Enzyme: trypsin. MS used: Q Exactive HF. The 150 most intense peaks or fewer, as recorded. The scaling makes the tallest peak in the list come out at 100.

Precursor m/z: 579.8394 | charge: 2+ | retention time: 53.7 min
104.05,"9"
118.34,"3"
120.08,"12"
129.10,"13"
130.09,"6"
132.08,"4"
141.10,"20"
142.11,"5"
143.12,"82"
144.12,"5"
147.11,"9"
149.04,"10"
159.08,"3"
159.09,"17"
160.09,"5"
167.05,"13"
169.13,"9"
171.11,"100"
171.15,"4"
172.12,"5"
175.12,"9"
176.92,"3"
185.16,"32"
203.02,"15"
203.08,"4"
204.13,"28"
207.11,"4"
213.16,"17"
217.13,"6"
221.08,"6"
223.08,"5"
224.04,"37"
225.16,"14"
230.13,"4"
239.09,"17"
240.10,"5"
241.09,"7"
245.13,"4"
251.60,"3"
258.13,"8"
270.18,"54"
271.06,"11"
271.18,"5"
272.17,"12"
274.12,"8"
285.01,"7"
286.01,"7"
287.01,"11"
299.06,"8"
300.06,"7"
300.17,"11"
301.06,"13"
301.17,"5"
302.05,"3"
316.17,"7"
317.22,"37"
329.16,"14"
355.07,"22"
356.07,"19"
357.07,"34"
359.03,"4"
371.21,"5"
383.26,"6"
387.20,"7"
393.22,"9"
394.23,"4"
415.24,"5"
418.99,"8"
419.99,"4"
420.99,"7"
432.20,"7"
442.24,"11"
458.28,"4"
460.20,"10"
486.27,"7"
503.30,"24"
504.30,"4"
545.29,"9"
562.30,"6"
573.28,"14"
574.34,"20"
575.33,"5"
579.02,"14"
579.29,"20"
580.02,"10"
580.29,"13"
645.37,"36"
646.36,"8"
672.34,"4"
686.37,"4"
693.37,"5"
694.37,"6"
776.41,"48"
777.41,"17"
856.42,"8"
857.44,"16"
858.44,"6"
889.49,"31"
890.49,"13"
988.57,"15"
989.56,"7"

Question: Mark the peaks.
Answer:
- imm. M, 104.05
- y1-H2O, 129.10
- y1-NH3, 130.09
- a2, 143.12
- a2 isotope, 144.12
- y1, 147.11
- imm. W, 159.09
- imm. W isotope, 160.09
- b2, 171.11
- b2 isotope, 172.12
- internal VL-CO, 185.16
- internal MA, 203.08
- y2, 204.13
- internal VL, 213.16
- internal LM-CO, 217.13
- internal AW-CO, 230.13
- internal LM, 245.13
- internal AW, 258.13
- b3, 270.18
- b3 isotope, 271.18
- internal WL-CO, 272.17
- internal MAA, 274.12
- internal WL, 300.17
- internal LMA, 316.17
- y3, 317.22
- internal AAW, 329.16
- internal AWL, 371.21
- b4, 383.26
- internal LMAA, 387.20
- internal VLMA, 415.24
- internal AAWL, 442.24
- internal MAAW, 460.20
- y4-NH3, 486.27
- y4, 503.30
- y4 isotope, 504.30
- y5, 574.34
- y6, 645.37
- y7, 776.41
- y7 isotope, 777.41
- y8, 889.49
- y8 isotope, 890.49
- y9, 988.57

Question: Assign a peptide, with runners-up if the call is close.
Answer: AVVLMAAWLGK (0.99)